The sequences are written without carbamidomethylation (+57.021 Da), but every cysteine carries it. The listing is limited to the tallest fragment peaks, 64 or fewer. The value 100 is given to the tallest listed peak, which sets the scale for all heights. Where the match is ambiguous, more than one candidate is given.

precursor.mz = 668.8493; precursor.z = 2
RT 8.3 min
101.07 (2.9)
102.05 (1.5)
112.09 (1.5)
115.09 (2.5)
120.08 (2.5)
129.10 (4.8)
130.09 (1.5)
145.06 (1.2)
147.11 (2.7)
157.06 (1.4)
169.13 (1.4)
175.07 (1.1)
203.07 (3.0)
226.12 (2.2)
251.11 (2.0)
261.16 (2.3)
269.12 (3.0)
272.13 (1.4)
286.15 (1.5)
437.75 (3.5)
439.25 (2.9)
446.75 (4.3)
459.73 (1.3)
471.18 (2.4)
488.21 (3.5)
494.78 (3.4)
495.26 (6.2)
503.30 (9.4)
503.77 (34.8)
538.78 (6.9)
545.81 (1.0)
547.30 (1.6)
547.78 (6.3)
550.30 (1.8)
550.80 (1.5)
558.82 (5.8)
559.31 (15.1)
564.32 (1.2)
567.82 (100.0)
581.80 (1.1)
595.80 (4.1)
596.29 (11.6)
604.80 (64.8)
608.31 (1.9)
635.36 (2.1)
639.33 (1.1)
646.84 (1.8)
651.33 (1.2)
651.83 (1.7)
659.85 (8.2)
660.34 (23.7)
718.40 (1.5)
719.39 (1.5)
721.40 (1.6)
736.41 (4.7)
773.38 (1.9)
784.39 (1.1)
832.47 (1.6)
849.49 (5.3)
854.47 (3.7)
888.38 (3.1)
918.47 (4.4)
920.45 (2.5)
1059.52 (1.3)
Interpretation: SDERLTAFRNK
Estimated confidence: 0.99
Modifications: none | Elemental formula: C56H93N19O19 | Error: -4.1 ppm | Backbone bonds with an ion: 9 of 10 | Measured neutral mass: 1335.684 Da
Identified fragments: 567.82 -> y9++; 660.34 -> precursor-NH3++; 559.31 -> y9-NH3++; 503.30 -> y8++; 659.85 -> precursor-H2O++; 538.78 -> b9++; 558.82 -> y9-H2O++; 849.49 -> y7+; 129.10 -> y1-H2O+; 736.41 -> y6+; 595.80 -> b10++; 488.21 -> b4+; 203.07 -> b2+; 147.11 -> y1+; 920.45 -> b8+; 120.08 -> F immonium; 471.18 -> b4-NH3+; 261.16 -> y2+; 635.36 -> y5+; 773.38 -> b7+; 832.47 -> y7-NH3+; 547.30 -> y4-NH3+; 102.05 -> E immonium; 112.09 -> R-NH3 immonium; 718.40 -> y6-H2O+; 130.09 -> y1-NH3+; 719.39 -> y6-NH3+; 286.15 -> int. ER; 1059.52 -> b9-NH3+; 564.32 -> y4+; 175.07 -> a2+

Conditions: organism=Homo sapiens. Conditions of this sample: method: Q Exactive, LC-MS/MS. For digestion, trypsin was used. The fragments were produced by HCD.